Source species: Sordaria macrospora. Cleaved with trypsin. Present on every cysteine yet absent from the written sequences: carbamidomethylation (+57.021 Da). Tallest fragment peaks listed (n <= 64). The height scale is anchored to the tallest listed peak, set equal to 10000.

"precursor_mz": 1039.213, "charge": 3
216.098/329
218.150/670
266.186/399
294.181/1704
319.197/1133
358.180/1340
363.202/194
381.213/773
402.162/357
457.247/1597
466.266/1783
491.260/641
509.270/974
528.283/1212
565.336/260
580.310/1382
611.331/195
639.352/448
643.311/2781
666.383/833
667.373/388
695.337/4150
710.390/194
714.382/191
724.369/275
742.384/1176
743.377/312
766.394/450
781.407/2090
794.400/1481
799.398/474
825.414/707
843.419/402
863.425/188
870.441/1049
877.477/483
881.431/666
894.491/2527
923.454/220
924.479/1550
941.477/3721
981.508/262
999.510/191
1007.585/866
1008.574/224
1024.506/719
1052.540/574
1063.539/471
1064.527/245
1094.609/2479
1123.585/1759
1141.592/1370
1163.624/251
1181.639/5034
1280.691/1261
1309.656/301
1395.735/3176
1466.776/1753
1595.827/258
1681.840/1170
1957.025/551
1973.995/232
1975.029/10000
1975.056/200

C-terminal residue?
K = lysine.

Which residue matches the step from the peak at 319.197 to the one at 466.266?
Measured gap 147.069 versus residue mass 147.068: a match to phenylalanine (F).

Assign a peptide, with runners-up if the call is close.
TVPIM[Oxidation]VADVGAAPPVSQADVSSILDTVFTAK - 99%

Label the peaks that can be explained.
1975.029 = y19, 1181.639 = y11, 1395.735 = y13, 643.311 = internal-PIM[Oxidation]VAD, 894.491 = y8, 1094.609 = y10, 781.407 = y7, 466.266 = y4, 1123.585 = b12-H2O, 1466.776 = y14, 294.181 = internal-PPV, 457.247 = internal-VPIM[Oxidation], 924.479 = b9-H2O, 580.310 = internal-PPVSQA, 1141.592 = b12, 358.180 = internal-PIM[Oxidation], 1280.691 = y12, 528.283 = internal-PIM[Oxidation]VA, 1681.840 = y16, 319.197 = y3, 509.270 = internal-PPVSQ, 1007.585 = y9, 666.383 = y6, 381.213 = internal-PPVS, 825.414 = b8-H2O, 218.150 = y2, 1052.540 = b11-H2O, 1957.025 = y19-H2O, 877.477 = y8-NH3, 639.352 = b6-H2O, 843.419 = b8, 402.162 = internal-SQAD, 216.098 = internal-SQ, 981.508 = b10-H2O, 565.336 = y5, 1163.624 = y11-H2O, 710.390 = b7-H2O, 999.510 = b10